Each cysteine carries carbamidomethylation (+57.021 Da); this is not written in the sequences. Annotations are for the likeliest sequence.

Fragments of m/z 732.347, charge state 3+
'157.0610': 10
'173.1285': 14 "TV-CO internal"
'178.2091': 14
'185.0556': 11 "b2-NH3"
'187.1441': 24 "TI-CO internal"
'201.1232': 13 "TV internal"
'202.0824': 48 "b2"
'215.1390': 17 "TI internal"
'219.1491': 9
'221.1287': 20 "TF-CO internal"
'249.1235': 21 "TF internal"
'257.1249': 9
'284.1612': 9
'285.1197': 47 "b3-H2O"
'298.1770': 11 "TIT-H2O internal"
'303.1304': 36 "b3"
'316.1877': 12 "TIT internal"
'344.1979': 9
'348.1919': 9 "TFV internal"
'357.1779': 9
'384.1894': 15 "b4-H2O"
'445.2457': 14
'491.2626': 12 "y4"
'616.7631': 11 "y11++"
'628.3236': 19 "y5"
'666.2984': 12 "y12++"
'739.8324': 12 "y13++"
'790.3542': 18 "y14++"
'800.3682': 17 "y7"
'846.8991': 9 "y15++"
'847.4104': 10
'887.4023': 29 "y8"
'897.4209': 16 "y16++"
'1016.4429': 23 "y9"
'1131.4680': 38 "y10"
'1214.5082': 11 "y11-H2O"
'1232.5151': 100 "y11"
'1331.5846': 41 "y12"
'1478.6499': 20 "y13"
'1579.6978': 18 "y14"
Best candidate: SNTVTITFVTDESGDHTGWK (prob. 0.99)
Molecular formula: C95H143N25O35 | Calculated mass: 2194.0178 Da | Bond coverage: 14 of 19 | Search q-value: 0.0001 | Residues whose order the peaks leave open: S1-N2, G14-D15, T17-K20

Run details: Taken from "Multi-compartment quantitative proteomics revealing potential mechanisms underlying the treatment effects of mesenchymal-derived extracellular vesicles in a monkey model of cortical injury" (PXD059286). Source species: Macaca mulatta. The proteins underwent trypsin digestion. Fragment spectra were generated by HCD and measured on Orbitrap Fusion Lumos.